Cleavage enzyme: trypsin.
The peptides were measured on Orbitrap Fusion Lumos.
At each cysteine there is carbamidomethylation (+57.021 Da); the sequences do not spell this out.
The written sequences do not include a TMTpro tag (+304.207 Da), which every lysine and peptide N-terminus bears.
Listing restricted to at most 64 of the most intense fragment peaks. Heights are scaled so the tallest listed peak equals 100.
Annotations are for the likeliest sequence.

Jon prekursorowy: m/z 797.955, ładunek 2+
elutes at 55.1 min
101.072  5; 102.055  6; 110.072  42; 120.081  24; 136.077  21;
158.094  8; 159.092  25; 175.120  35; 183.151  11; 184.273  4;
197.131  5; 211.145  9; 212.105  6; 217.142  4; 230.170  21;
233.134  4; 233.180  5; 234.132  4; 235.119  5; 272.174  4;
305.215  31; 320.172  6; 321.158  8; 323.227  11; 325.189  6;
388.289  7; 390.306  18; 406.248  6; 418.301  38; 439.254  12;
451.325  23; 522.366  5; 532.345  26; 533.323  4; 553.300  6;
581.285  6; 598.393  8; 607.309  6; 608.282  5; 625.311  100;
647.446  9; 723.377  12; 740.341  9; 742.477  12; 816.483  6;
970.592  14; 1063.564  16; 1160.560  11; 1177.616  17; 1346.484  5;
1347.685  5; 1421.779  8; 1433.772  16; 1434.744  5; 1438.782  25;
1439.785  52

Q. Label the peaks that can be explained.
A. {"immonium Y": 136.077, "y1-NH3": 158.094, "immonium W": 159.092, "y1": 175.120, "int. PL-CO": 183.151, "int. PL": 211.145, "int. NP": 212.105, "whole tag": 305.215, "y2-H2O": 320.172, "y2-NH3": 321.158, "int. NPL": 325.189, "a1": 390.306, "b1": 418.301, "int. PLLD": 439.254, "b2": 532.345, "y4-NH3": 608.282, "y4": 625.311, "y5": 740.341, "b4": 742.477, "b6": 970.592, "y8": 1063.564, "y9": 1177.616}

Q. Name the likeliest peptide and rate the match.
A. INPLLDWTYR (secure)

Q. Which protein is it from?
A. FAD synthase (Flad1, Q8R123), residues 419 to 428.

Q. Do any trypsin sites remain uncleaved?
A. It has none.

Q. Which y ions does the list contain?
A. y1, y4, y5, y8 and y9.

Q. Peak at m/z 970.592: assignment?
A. The ion observed at m/z 970.592 is b6. It represents the first 6 residues (INPLLD), charge 1+.